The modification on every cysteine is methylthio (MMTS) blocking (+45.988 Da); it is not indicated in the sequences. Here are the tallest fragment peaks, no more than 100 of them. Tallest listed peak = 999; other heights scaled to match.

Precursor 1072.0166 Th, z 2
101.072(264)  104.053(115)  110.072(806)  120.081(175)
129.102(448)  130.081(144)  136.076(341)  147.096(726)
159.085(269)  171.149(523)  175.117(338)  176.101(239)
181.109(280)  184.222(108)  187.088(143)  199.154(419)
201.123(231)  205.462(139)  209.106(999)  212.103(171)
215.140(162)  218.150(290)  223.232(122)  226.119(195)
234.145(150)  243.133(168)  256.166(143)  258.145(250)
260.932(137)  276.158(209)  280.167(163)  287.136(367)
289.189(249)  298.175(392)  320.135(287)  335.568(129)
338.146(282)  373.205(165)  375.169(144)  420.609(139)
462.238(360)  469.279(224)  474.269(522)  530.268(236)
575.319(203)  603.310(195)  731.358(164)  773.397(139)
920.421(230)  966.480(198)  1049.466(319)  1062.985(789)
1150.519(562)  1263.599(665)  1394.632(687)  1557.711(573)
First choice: VVTGQTYMLTESEELWEK, probability 99%
Molecular formula: C95H147N21O33S
Monoisotopic mass: 2142.0191 Da
Mass error: -0.2 ppm
Matched intensity: 39%
Backbone bonds with an ion: 9 of 17
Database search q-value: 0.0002
Protein: Major vault protein (MVP, Q5ZMI4)
Residues: 399-416
Protein's organism: Gallus gallus
Precursor neutral mass: 2142.019 Da
Peak assignments: 1062.985 is prec-18^2; 1394.632 is y11; 1263.599 is y10; 1557.711 is y12; 1150.519 is y9; 171.149 is a2; 129.102 is y1-18; 462.238 is y3; 136.076 is imm Y; 1049.466 is y8; 101.072 is imm Q; 258.145 is y2-18; 920.421 is y7; 276.158 is y2; 575.319 is y4; 731.358 is b7-18; 104.053 is imm M

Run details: The sample material stems from Gallus gallus. The enzyme used for digestion was trypsin. MS used: Q Exactive.